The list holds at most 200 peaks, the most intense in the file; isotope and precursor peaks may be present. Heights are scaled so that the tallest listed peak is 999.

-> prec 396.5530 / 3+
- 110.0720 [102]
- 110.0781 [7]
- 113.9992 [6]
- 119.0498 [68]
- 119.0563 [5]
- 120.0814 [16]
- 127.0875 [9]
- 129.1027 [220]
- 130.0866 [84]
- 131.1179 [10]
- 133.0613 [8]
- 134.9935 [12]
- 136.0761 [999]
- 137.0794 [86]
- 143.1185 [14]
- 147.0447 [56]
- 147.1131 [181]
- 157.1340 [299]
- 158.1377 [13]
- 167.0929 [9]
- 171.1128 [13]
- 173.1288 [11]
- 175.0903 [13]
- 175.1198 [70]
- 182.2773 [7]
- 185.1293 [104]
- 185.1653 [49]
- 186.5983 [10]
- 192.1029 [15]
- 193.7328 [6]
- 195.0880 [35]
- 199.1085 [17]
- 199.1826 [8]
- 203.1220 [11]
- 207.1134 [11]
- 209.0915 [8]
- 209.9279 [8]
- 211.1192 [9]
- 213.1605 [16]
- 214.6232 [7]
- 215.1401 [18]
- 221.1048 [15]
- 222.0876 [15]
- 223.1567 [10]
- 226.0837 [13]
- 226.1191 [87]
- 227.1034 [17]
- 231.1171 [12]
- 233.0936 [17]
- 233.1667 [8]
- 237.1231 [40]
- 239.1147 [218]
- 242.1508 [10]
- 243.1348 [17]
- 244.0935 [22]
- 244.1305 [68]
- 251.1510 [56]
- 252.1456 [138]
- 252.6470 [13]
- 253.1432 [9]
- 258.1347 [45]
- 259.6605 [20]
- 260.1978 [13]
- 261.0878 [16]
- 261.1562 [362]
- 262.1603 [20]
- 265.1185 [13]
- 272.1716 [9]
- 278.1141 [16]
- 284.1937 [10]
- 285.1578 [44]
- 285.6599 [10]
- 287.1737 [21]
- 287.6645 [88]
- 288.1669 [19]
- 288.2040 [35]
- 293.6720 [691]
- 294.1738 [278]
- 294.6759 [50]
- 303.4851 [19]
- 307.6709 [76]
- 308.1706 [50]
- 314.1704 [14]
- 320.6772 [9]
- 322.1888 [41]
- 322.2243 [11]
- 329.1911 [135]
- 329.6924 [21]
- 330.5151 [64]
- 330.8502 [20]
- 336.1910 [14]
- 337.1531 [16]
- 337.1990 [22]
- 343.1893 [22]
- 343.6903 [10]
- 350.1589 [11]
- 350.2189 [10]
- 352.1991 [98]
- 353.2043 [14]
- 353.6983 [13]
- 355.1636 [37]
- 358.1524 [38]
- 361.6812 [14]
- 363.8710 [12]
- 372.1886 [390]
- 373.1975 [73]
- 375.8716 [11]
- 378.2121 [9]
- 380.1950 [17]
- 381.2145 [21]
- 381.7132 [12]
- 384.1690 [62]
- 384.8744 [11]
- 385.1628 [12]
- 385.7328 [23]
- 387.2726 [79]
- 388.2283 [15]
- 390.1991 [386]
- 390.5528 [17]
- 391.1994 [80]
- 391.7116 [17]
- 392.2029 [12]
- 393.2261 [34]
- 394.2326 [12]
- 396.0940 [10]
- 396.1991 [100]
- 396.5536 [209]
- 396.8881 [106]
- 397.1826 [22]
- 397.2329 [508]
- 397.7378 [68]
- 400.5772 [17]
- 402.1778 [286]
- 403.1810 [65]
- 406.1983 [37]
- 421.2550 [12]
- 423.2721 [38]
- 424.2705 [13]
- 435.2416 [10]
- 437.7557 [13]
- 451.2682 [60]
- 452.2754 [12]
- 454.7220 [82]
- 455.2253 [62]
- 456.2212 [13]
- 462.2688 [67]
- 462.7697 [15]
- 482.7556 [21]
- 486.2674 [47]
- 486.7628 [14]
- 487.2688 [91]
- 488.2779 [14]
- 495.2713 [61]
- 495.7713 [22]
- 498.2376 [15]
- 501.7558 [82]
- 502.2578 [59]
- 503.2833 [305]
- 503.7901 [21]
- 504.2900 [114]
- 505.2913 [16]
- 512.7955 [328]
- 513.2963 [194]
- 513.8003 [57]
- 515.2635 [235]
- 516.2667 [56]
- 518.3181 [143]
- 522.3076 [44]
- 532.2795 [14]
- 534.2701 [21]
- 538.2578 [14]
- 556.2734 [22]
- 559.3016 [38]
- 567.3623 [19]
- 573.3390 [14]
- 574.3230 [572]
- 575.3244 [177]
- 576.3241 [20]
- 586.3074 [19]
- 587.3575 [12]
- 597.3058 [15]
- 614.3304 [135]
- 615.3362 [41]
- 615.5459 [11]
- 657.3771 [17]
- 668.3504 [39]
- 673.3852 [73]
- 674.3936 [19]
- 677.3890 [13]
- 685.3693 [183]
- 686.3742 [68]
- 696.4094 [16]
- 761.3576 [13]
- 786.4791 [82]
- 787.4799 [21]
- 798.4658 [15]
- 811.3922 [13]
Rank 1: YTHLVAIQ[+0.9840]NK (probable)
Molecular formula: C54H86N14O16
Error: +2.1 ppm
Explained intensity: 65%
Bonds covered: 9 of 9
Protein match: E-selectin (SELE, P16581)
Protein positions: 44-53
Organism: Homo sapiens
Observed mass: 1186.637 Da
Peak identities: {"147.11": "y1", "261.16": "y2", "390.20": "y3", "503.28": "y4", "252.15": "y4^2", "574.32": "y5", "287.66": "y5^2", "673.39": "y6", "337.20": "y6^2", "786.48": "y7", "462.27": "y8^2", "512.80": "y9^2", "265.12": "b2", "402.18": "b3", "515.26": "b4", "258.13": "b4^2", "614.33": "b5", "307.67": "b5^2", "685.37": "b6", "343.19": "b6^2", "129.10": "y1-H2O", "130.09": "y1-NH3", "244.13": "y2-NH3", "372.19": "y3-H2O", "384.17": "b3-H2O", "237.12": "a2", "487.27": "a4", "657.38": "a6", "390.55": "precursor-H2O^3", "396.55": "precursor^3", "143.12": "VA-CO internal", "157.13": "AI-CO internal", "171.11": "VA internal", "185.13": "AI internal", "185.17": "LV-CO internal", "211.12": "TH-CO internal", "213.16": "LV internal", "215.14": "IQ[+0.9840]-CO internal", "221.10": "TH-H2O internal", "223.16": "HL-CO internal", "239.11": "TH internal", "243.13": "IQ[+0.9840] internal", "244.09": "Q[+0.9840]N internal", "251.15": "HL internal", "314.17": "AIQ[+0.9840] internal", "350.22": "HLV internal", "352.20": "THL internal", "421.26": "HLVA internal", "451.27": "THLV internal", "110.07": "imm. H", "136.08": "imm. Y", "137.08": "imm. Y 13C", "158.14": "AI-CO internal 13C", "252.65": "y4^2 13C", "262.16": "y2 13C", "288.17": "y5^2 13C", "308.17": "b5^2 13C", "343.69": "b6^2 13C", "353.20": "THL internal 13C", "391.20": "y3 13C", "392.20": "y3 13C2", "396.89": "precursor^3 13C", "403.18": "b3 13C", "452.28": "THLV internal 13C", "462.77": "y8^2 13C", "504.29": "y4 13C", "505.29": "y4 13C2", "513.30": "y9^2 13C", "513.80": "y9^2 13C2", "516.27": "b4 13C", "575.32": "y5 13C", "576.32": "y5 13C2", "615.34": "b5 13C", "674.39": "y6 13C", "686.37": "b6 13C", "787.48": "y7 13C"}

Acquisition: Species of origin: Homo sapiens. The protein sample was treated with trypsin for digestion. Tandem mass spectra were obtained by HCD.